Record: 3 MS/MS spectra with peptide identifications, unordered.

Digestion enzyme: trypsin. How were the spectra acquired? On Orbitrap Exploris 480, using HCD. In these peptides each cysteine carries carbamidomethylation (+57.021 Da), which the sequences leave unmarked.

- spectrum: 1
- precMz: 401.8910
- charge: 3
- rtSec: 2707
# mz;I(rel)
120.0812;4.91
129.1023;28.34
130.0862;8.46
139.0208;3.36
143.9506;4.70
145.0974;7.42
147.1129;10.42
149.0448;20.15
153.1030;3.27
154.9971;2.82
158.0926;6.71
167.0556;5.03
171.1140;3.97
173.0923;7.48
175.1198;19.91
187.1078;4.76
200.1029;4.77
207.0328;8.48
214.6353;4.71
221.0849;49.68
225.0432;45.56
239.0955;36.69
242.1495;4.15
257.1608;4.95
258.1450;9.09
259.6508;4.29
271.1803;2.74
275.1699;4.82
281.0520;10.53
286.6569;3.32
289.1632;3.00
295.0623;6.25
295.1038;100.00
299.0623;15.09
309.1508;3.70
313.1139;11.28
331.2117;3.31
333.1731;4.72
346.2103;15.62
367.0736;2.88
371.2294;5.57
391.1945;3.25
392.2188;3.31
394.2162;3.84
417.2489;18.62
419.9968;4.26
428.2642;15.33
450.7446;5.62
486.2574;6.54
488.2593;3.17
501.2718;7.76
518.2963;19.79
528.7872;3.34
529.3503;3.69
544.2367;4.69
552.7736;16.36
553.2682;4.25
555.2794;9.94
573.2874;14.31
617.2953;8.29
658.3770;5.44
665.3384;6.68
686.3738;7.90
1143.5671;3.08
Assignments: 129.1023 y1-H2O+ | 130.0862 y1-NH3+ | 147.1129 y1+ | 257.1608 y2-H2O+ | 258.1450 y2-NH3+ | 259.6508 y5++ | 275.1699 y2+ | 346.2103 y3+ | 371.2294 b3+ | 394.2162 b7++ | 417.2489 y4+ | 486.2574 b4+ | 501.2718 y5-NH3+ | 518.2963 y5+ | 555.2794 b5-H2O+ | 573.2874 b5+ | 658.3770 a6+ | 686.3738 b6+
Candidate: KLEDSLTAAQK
Assignment confidence: very strong
Other possibilities: -
Chemical formula: C51H90N14O19; Error: +0.4 ppm; Cleavages seen: 8 of 10

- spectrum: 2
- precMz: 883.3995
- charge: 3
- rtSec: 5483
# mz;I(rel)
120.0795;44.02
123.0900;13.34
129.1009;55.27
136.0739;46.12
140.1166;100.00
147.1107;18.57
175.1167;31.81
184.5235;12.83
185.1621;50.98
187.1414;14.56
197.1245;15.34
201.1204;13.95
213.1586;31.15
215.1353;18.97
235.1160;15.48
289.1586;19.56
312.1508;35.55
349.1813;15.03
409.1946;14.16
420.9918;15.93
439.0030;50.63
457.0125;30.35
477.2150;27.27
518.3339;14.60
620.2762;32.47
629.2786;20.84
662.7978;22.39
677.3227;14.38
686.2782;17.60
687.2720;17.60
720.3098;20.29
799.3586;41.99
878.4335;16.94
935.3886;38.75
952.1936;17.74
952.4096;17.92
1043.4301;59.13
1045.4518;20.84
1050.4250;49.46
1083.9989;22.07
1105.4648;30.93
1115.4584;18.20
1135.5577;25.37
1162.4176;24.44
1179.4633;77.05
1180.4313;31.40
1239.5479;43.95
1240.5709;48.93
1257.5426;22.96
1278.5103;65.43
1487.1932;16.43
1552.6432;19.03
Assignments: 136.0739 immonium Y | 175.1167 y1+ | 289.1586 y2+ | 477.2150 y4+ | 620.2762 b11-H2O++ | 629.2786 b11++ | 677.3227 b12-NH3++ | 686.2782 b6+ | 720.3098 y6+ | 799.3586 b7+ | 935.3886 y8+ | 1043.4301 b9+ | 1050.4250 y9+ | 1162.4176 y10-NH3+ | 1179.4633 y10+ | 1239.5479 b11-H2O+ | 1240.5709 b11-NH3+ | 1257.5426 b11+ | 1278.5103 y11+
Candidate: HYGVDNIEDLTLVEDTNNEGMNR
Assignment confidence: very strong
Other possibilities: -
Chemical formula: C109H170N32O43S; Error: -2.0 ppm; Cleavages seen: 12 of 22

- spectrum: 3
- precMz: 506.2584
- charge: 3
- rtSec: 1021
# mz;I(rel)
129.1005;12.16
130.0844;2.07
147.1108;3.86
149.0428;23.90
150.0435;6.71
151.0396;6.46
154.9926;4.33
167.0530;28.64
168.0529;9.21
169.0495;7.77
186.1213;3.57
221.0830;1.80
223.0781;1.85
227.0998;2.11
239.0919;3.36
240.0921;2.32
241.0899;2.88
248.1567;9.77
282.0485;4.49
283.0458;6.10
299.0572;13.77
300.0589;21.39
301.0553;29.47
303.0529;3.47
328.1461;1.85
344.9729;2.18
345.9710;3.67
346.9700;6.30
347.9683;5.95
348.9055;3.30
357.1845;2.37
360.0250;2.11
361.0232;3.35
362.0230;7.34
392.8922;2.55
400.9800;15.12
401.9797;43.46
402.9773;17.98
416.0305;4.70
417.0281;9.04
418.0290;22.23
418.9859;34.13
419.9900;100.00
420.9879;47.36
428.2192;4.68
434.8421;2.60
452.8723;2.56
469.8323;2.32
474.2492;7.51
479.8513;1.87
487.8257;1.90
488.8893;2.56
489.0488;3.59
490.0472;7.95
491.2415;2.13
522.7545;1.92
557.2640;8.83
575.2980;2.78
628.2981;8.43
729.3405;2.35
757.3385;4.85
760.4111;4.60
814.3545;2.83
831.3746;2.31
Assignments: 129.1005 y1-H2O+ | 130.0844 y1-NH3+ | 147.1108 y1+ | 248.1567 y2+ | 357.1845 b3+ | 428.2192 b4+ | 474.2492 y4+ | 557.2640 b5+ | 575.2980 y5+ | 628.2981 b6+ | 729.3405 a7+ | 757.3385 b7+ | 760.4111 y7+ | 814.3545 b8+
Candidate: RAQ[Deamidated]AEAEGKTPETK
Assignment confidence: strong
Other possibilities: -
Chemical formula: C62H105N19O25; Error: +0.3 ppm; Cleavages seen: 10 of 13